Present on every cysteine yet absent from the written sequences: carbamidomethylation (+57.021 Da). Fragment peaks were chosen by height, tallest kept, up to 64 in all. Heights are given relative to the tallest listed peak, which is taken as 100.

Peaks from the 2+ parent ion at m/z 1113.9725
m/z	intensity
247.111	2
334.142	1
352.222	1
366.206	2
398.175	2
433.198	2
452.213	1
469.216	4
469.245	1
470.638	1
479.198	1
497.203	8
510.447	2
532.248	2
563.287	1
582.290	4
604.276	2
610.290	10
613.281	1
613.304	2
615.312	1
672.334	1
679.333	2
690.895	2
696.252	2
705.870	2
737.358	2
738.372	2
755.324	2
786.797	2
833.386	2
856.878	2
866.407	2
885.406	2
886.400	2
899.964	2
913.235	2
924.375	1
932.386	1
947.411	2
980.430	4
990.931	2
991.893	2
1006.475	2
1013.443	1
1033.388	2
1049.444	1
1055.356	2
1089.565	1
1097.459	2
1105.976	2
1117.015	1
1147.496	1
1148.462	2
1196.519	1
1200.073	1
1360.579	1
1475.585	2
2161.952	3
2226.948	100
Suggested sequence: M[Oxidation]VSYISGNYDTDEGFDELR (prob. 0.90)
PTMs: oxidation on M1 | Formula: C95H139N23O37S | Calculated monoisotopic mass: 2225.9423 Da | Precursor mass error: -5.3 ppm | Bond coverage: 7 of 18 | From protein: Glucose-6-phosphate 1-dehydrogenase (ZWF1, P11412) | Protein positions: 87-105 | Species: Saccharomyces cerevisiae | Neutral mass: 2225.930 Da | Order not shown by the fragments: M1-V2, S6-Y9, D10-T11, D12-G14, F15-R19
Peak identities: y5 679.333; y8 980.430; y10 1196.519; y16(2+) 947.411; y17(2+) 990.931; b2 247.111; b3 334.142; b4 497.203; b5 610.290; y9-H2O(2+) 532.248; y15-H2O(2+) 856.878; b4-H2O 479.198; b9-H2O 1013.443; parent 2226.948

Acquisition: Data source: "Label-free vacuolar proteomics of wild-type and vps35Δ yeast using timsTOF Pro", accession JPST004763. In terms of species, the sample is from Saccharomyces cerevisiae. Experimental condition: strain: BY4741; material: isolated vacuoles; genotype: vps35 deletion; time: stationary phase. Enzyme used for proteolysis: trypsin. Spectra were acquired on timsTOF Pro.